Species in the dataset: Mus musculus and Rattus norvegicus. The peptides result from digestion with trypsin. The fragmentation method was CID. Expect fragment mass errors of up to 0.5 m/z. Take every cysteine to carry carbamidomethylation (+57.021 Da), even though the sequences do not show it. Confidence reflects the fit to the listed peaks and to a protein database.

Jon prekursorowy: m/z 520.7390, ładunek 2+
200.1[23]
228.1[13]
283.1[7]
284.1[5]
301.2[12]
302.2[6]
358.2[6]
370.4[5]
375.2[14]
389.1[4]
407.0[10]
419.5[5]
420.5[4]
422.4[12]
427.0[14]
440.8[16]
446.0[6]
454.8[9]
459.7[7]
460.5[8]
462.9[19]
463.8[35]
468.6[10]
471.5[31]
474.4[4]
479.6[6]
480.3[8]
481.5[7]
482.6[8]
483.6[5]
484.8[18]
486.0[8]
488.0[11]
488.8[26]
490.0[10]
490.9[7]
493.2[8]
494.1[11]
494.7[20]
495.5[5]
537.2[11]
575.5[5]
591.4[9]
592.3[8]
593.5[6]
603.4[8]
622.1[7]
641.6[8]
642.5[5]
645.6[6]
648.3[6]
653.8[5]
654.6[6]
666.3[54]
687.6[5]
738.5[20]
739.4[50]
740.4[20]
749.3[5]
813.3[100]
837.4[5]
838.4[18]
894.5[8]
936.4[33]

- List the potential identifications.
  NLM[Oxidation]EDFQK, probability 99%

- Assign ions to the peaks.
  a2 at 200.1, b2 at 228.1, b3-NH3 at 358.2, b3 at 375.2, y3 at 422.4, y7^2+ at 463.8, y4 at 537.2, y5-H2O at 648.3, y5 at 666.3, b6-NH3 at 749.3, y6 at 813.3, b7 at 894.5